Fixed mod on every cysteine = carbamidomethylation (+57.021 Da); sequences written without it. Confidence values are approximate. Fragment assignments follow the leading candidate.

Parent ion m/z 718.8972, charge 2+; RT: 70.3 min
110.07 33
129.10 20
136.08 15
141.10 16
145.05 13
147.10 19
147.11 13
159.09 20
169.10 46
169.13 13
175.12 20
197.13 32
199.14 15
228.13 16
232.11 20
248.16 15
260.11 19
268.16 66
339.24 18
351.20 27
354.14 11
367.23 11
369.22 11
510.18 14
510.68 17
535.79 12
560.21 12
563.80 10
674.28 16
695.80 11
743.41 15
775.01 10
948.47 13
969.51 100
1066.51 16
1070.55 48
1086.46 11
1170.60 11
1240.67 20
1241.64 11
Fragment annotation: 175.12: y1; 743.41: y7; 969.51: y9; 1070.55: y10; 535.79: y10^2; 1240.67: y12; 197.13: b2; 268.16: b3; 367.23: b4; 169.13: a2; 339.24: a4; 141.10: PA-CO internal; 169.10: PA internal; 228.13: QV internal; 369.22: PAVT internal
Sequences that fit:
* VPAVTPEQVAAQAR - good
Molecular formula: C62H105N19O20
Error: +1.1 ppm
Matched intensity: 53%
Bond coverage: 6 of 13
Source protein: Uncharacterized protein (CHLRE_04g230242v5, A0A2K3DUW3)
Species: Chlamydomonas reinhardtii
Residues whose order the peaks leave open: V1-P2, P6-E7, Q8-A13

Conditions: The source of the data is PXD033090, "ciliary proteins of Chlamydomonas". The sample was prepared from Chlamydomonas reinhardtii. Cleavage enzyme: trypsin. Fragmentation: HCD; instrument: Q Exactive HF.